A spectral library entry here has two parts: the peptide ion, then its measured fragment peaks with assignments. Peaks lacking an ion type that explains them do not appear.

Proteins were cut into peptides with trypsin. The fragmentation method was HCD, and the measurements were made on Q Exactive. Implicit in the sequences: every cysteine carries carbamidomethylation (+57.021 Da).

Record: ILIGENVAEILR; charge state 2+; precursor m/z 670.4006
171.11	106	internal-IG
175.12	113	y1+
199.18	999	a2+
227.17	715	b2+
288.20	60	y2+
300.15	83	internal-IGE
301.11	64	internal-GEN
401.29	113	y3+
530.32	68	y4+
601.36	379	y5+
700.43	81	y6+
814.48	209	y7+
943.51	97	y8+
1000.54	684	y9+
1113.62	368	y10+
Probability: 0.99

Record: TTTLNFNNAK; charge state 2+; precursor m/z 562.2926
120.08	310	immonium F
129.10	394	y1-H2O+
130.09	999	y1-NH3+
147.11	274	y1+
175.11	625	a2+
185.09	553	b2-H2O+
187.14	454	internal-TL-CO
197.13	87	internal-TL-H2O
200.14	82	y2-H2O+
203.10	336	b2+
215.14	121	internal-TL
218.15	131	y2+
228.13	75	internal-LN
262.12	142	internal-NF
286.14	326	b3-H2O+
311.17	70	internal-TLN-H2O
329.18	70	internal-TLN
332.19	161	y3+
429.21	134	y4-NH3+
446.24	207	y4+
593.30	273	y5+
690.31	109	y6-NH3+
707.34	561	y6+
820.43	256	y7+
921.48	259	y8+
Probability: 0.99